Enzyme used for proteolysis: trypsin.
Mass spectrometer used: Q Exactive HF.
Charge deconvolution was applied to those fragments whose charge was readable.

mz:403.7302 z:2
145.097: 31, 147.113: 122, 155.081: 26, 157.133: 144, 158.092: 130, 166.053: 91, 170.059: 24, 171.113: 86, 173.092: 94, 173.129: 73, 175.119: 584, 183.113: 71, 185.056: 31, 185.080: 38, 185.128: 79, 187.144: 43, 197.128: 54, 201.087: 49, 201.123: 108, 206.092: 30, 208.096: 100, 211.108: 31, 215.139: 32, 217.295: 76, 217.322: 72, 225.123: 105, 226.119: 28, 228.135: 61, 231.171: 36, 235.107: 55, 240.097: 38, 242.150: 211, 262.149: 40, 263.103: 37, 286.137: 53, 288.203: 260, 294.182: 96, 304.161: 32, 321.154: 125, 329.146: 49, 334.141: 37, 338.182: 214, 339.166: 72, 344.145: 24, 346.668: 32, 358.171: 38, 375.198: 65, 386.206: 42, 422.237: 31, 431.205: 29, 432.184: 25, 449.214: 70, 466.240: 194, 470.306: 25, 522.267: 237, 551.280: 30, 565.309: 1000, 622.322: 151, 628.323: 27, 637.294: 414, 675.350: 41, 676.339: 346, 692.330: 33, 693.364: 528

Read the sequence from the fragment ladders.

Charge 2+ and m/z 403.7302 put the neutral mass of the precursor at 805.446 Da.

Starting from water plus a proton (19.018), the y series reads from the C-terminus:
y1 175.119: +156.101 = R
y2 262.149: +87.030 = S
y4 466.240: +204.091 = a gap that fits F + G (order open)
y5 565.309: +99.069 = V
y6 622.322: +57.013 = G
y7 693.364: +71.042 = A
Last y -> MH+ (whole peptide): 113.09 = L/I

b ions in order from the N-terminus, measured from a proton (1.007):
b2 185.128: +184.121 = a gap that fits A + L/I (order open)
b3 242.150: +57.022 = G

The steps fix LAGV[204.091]SR, where a mass stands for residues that they leave open. Each L may be isoleucine.

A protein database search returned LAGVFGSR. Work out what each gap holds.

204.091: FG, 204.090 by calculation
Whole peptide: calculated 805.445 Da, measured 805.446.

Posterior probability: 0.99
Matched peaks: 157.133 -> a2, 158.092 -> y1-NH3, 175.119 -> y1, 185.128 -> b2, 228.135 -> int(AGV), 242.150 -> b3, 262.149 -> y2, 338.182 -> y7-H2O²⁺, 449.214 -> y4-NH3, 466.240 -> y4, 565.309 -> y5, 622.322 -> y6, 675.350 -> y7-H2O, 676.339 -> y7-NH3, 693.364 -> y7